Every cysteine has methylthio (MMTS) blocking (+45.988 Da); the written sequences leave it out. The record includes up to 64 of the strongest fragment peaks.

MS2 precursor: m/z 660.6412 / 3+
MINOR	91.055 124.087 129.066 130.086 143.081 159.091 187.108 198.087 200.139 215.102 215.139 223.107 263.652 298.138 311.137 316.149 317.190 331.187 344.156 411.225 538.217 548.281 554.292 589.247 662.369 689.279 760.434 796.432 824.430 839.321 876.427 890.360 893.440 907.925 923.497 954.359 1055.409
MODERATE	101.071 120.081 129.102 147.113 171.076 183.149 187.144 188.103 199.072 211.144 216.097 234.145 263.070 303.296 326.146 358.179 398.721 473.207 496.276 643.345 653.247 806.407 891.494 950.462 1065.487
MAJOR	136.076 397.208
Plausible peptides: {"NTQPIM[Oxidation]NTNGSYFVYSK": "99%"}
Monoisotopic mass: 1978.9095 Da
Matched intensity: 59%
Bonds covered: 11 of 16
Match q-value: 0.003
Source protein: Ig gamma-1 chain C region, membrane-bound form (Ighg1, P01869)
Species: Mus musculus
Neutral mass: 1978.902 Da
Interpreted peaks:
mz,ion
136.08,imm Y
397.21,y3
101.07,imm Q
643.35,y5
234.15,y2
950.46,y8
496.28,y4
120.08,imm F
358.18,internal PIM[Oxidation]
216.10,b2
147.11,y1
183.15,internal PI-28
806.41,y6
129.10,y1-18
188.10,a2
211.14,internal PI
199.07,b2-17
326.15,b3-18
344.16,b3
198.09,b2-18
130.09,y1-17
554.29,b5
311.14,internal YF
893.44,y7
Further peaks fit a co-eluting peptide: YPIEHGIITNWDDM[Oxidation]EK (3+), giving y4 538.22, y5 653.25, y6 839.32, b8 923.50

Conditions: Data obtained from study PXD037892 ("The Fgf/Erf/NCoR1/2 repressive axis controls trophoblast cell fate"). In terms of species, the sample is from Mus musculus. enzyme=trypsin. Spectra were acquired by HCD fragmentation.